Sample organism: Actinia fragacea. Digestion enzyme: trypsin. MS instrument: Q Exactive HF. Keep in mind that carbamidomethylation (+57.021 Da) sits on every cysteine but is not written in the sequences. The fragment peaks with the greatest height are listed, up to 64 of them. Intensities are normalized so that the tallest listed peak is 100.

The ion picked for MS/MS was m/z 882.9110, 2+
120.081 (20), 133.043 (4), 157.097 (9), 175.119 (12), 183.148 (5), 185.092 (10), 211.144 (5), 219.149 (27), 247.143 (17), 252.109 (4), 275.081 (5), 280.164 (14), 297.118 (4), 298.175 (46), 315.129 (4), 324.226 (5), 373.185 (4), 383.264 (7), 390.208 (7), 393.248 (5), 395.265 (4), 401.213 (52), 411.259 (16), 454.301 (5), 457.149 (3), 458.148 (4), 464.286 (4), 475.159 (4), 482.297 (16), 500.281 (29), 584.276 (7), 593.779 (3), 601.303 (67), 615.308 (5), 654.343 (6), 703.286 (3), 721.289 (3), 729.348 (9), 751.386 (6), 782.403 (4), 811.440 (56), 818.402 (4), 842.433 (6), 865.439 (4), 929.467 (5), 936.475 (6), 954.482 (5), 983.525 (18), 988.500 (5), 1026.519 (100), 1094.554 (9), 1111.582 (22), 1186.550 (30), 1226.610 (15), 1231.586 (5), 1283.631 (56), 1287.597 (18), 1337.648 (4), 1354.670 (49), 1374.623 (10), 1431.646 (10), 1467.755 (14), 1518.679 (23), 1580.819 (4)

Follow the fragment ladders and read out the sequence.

The precursor ion (m/z 882.9110, charge 2+) has a neutral mass of 1763.807 Da.

Take water plus a proton (19.018) as the start and read the y series from the C-terminus:
y1 175.119: +156.101 = R
y3 401.213: +226.094 = a gap that could be E + P
y4 500.281: +99.068 = V
y5 615.308: +115.027 = D
y6 729.348: +114.040 = N
y7 842.433: +113.085 = L/I
y8 929.467: +87.034 = S
y9 1026.519: +97.052 = P
y10 1186.550: +160.031 = C(+57.02)
y11 1287.597: +101.047 = T
y12 1374.623: +87.026 = S
y13 1431.646: +57.023 = G
y14 1518.679: +87.033 = S
Delta mass, final y ion to intact peptide (MH+): 246.14 = a gap that could be F + V

From these steps alone: <246.14>SGSTCPSLNDV<226.094>R. Any L could be I.

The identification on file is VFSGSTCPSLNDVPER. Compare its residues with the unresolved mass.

246.14 Da is VF, whose residues add up to 246.137.
226.094 Da is PE, whose residues add up to 226.095.
Total: 1763.815 Da calculated, 1763.807 Da from the precursor.

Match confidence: confident
Fragment annotation: 175.12 y_1, 401.21 y_3, 500.28 y_4, 615.31 y_5, 729.35 y_6, 842.43 y_7, 929.47 y_8, 1026.52 y_9, 1186.55 y_10, 593.78 y_10^2, 1287.60 y_11, 1374.62 y_12, 1431.65 y_13, 1518.68 y_14, 247.14 b_2, 373.19 b_4-H2O, 721.29 b_7-H2O, 219.15 a_2, 120.08 immonium F, 133.04 immonium C(cam)
Apparently also in the isolation window: SPLLAGDQTAPIPNSQR (2+, m/z 882.97): 185.09 b_2, 298.18 b_3, 390.21 y_3, 411.26 b_4, 482.30 b_5, 601.30 y_5, 654.34 b_7, 782.40 b_8, 811.44 y_7, 954.48 b_10, 983.53 y_9, 1111.58 y_10, 1226.61 y_11, 1283.63 y_12, 1354.67 y_13, 1467.76 y_14